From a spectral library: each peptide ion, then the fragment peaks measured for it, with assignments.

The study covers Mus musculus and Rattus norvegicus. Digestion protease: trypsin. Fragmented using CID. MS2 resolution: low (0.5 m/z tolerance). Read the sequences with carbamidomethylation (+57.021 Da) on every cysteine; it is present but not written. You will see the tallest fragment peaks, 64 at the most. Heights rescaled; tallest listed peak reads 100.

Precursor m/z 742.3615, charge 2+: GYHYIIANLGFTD
235.0 17 y2
364.2 13 y3-H2O
421.2 33 y4-H2O
492.2 19
521.2 18 b4
552.2 46 y5
568.9 15
579.5 12
594.1 13
610.5 28
611.4 20
616.8 26
619.2 20
623.3 16
625.4 34 b11(2+)
634.3 66 b5
648.3 28 y6-H2O
649.4 12 y6-H2O isotope
650.6 16
652.6 14
653.4 25
661.7 27
666.6 51
667.3 37
670.0 28
675.8 96 b12(2+)
679.2 12
685.6 31
701.2 18
702.4 20
705.4 33
708.3 13
747.4 33 b6
764.2 16
765.5 27
795.3 16
796.4 16
814.2 14
818.4 56 b7
822.7 21
832.6 23
833.5 38
835.6 13
841.3 33
849.8 20
850.5 43 y8
877.4 18
886.3 22
887.0 14
906.7 13
932.5 46 b8
943.0 20
963.7 40
990.6 20
991.6 34
992.7 17
1036.6 14
1045.7 88 b9
1057.2 43
1058.2 14
1102.7 56 b10
1183.7 45
1184.6 21
1249.7 100 b11
Confidence: 99%